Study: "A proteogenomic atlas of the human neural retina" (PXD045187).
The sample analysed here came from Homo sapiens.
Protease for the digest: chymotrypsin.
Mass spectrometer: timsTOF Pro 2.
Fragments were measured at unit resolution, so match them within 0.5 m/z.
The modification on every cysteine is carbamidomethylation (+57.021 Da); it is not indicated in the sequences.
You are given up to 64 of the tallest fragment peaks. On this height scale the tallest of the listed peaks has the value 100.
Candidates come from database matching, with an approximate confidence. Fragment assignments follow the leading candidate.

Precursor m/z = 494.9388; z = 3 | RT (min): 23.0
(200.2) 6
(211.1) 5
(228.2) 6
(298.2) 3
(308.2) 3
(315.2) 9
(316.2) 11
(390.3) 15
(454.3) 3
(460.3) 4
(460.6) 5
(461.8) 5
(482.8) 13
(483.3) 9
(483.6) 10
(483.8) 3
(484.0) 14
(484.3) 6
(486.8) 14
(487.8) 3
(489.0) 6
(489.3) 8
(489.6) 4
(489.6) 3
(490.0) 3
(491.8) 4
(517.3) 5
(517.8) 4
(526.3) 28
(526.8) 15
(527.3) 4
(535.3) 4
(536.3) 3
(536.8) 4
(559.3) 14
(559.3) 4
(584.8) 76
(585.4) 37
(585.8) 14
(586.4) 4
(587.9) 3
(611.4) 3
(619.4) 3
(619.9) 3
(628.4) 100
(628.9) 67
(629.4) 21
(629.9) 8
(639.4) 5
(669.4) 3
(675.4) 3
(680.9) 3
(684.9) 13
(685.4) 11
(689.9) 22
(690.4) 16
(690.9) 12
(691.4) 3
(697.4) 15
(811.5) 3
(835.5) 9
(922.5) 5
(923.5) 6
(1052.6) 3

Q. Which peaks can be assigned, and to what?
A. 559.3 -> y4+, 486.8 -> y8++, 584.8 -> y10++, 390.3 -> y10+++, 628.4 -> y11++, 684.9 -> y12++, 228.2 -> b2+, 315.2 -> b3+, 316.2 -> y2-H2O+, 211.1 -> b2-NH3+, 298.2 -> b3-NH3+, 200.2 -> a2+, 483.3 -> a5+, 489.3 -> p-H2O+++

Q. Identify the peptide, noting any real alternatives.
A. NLSPVGRVTPKEW, probability 0.98

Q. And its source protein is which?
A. Cytochrome c oxidase subunit 7B2, mitochondrial (COX7B2, Q8TF08), residues 66 to 78; it is shared, with other genes numbering 1.